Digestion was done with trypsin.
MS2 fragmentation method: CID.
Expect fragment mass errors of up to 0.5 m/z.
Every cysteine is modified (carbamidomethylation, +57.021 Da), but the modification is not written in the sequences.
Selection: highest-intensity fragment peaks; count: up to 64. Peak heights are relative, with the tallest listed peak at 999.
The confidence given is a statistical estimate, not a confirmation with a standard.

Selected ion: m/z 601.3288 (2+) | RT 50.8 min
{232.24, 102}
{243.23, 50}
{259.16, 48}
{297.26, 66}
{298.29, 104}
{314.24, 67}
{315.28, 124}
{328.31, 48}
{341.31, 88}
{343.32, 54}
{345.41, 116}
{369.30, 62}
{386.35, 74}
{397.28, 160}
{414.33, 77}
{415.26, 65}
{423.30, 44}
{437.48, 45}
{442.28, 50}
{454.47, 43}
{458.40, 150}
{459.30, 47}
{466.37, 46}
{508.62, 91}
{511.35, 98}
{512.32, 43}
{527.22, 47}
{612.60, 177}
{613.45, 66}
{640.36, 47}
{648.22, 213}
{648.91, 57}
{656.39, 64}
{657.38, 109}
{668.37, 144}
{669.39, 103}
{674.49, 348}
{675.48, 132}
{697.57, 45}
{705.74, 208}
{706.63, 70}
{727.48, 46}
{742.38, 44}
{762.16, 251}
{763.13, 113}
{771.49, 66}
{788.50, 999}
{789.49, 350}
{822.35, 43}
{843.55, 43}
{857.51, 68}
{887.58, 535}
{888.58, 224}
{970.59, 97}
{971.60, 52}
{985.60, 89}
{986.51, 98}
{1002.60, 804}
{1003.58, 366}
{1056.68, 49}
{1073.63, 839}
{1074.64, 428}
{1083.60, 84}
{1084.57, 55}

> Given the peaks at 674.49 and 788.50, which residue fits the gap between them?
They sit 114.01 apart, and that matches asparagine (N) (residue mass 114.04).

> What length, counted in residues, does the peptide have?
Length: 11 residues.

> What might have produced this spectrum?
- KADVNESLIGR | firm

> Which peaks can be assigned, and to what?
788.50 [y7] | 1073.63 [y10] | 1002.60 [y9] | 887.58 [y8] | 1074.64 [y10 iso1] | 1003.58 [y9 iso1] | 789.49 [y7 iso1] | 674.49 [y6] | 888.58 [y8 iso1] | 397.28 [b4-NH3] | 458.40 [y4] | 675.48 [y6 iso1] | 315.28 [b3] | 345.41 [y3] | 657.38 [b6] | 298.29 [b3-NH3] | 232.24 [y2] | 511.35 [b5-NH3] | 970.59 [b9] | 985.60 [y9-NH3] | 414.33 [b4] | 386.35 [a4] | 857.51 [b8] | 297.26 [b3-H2O] | 771.49 [y7-NH3] | 656.39 [y6-H2O] | 971.60 [b9 iso1] | 1056.68 [y10-NH3] | 328.31 [y3-NH3] | 640.36 [b6-NH3] | 459.30 [y4 iso1] | 727.48 [b7-NH3] | 512.32 [b5-NH3 iso1]

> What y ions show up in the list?
y2, y3, y4, y6, y7, y8, y9 and y10.

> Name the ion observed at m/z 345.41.
The peak at m/z 345.41 belongs to y3, i.e. the last 3 residues (IGR), charge 1+.